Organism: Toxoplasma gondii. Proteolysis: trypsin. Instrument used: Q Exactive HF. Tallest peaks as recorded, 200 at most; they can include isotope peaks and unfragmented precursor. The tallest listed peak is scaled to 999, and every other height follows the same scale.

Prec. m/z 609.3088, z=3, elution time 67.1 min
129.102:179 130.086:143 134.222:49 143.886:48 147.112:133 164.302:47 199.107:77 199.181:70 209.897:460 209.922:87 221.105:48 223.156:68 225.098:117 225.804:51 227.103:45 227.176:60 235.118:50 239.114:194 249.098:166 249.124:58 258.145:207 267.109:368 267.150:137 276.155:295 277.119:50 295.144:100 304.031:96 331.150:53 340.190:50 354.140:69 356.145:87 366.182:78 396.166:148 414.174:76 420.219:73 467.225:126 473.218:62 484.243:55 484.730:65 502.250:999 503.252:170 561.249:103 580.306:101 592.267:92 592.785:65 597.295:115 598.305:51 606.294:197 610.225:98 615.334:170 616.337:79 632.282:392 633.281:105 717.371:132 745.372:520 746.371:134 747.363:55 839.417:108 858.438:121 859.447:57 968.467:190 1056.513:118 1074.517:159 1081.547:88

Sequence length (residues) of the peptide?
15 residues.

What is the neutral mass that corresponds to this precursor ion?
First m/z − 1.00728, then × 3: 1824.905 Da.

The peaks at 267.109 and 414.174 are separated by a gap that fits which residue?
The residue matching the gap of 147.065 is phenylalanine (F), residue mass 147.068.

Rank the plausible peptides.
HEFFALLESHIPEEK (confident)

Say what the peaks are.
129.102 = y1-18; 130.086 = y1-17; 147.112 = y1; 199.107 = PE-28 internal; 199.181 = LL-28 internal; 225.098 = SH internal; 227.103 = PE internal; 227.176 = LL internal; 239.114 = a2; 249.098 = b2-18; 249.124 = EF-28 internal; 258.145 = y2-18; 267.109 = b2; 267.150 = FF-28 internal; 276.155 = y2; 277.119 = EF internal; 295.144 = FF internal; 354.140 = ESH internal; 356.145 = PEE internal; 366.182 = FFA internal; 396.166 = b3-18; 414.174 = b3; 420.219 = y7^2+; 467.225 = LESH internal; 484.243 = y4-18; 484.730 = y8^2+; 502.250 = y4; 503.252 = y4 isotope; 561.249 = b4; 597.295 = b10-18^2+; 606.294 = b10^2+; 615.334 = y5; 616.337 = y5 isotope; 632.282 = b5; 633.281 = b5 isotope; 717.371 = a6; 745.372 = b6; 746.371 = b6 isotope; 839.417 = y7; 858.438 = b7; 859.447 = b7 isotope; 968.467 = y8; 1056.513 = b9-18; 1074.517 = b9; 1081.547 = y9

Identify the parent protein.
Ser/Thr phosphatase family protein (TGME49_222840, S8GJQ4), residues 413 to 427.

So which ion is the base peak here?
The ion at m/z 502.250 is y4, corresponding to the last 4 residues (PEEK), charge 1+.

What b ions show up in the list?
b2, b3, b4, b5, b6, b7, b9 and b10.